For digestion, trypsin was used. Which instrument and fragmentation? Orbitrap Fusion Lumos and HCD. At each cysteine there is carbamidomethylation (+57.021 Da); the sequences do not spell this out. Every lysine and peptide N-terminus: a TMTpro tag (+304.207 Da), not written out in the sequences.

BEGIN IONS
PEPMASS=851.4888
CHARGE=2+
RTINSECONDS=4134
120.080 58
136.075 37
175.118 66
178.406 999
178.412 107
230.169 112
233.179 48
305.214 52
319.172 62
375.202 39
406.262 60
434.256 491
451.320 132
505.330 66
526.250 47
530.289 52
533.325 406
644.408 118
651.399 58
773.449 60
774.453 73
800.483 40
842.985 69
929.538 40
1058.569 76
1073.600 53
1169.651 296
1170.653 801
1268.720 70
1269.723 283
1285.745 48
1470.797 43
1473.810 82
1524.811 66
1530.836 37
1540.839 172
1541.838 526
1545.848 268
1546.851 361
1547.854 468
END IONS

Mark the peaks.
* 175.118 = y1
* 305.214 = tag ion
* 319.172 = y3
* 406.262 = a1
* 434.256 = b1
* 505.330 = a2
* 526.250 = PGIEE internal
* 533.325 = b2
* 644.408 = y6
* 773.449 = y7
* 800.483 = b5
* 1058.569 = b7
* 1169.651 = y11
* 1268.720 = y12

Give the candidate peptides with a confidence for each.
EVPGIEELLVSGR
Conf.: 99%

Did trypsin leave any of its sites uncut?
None.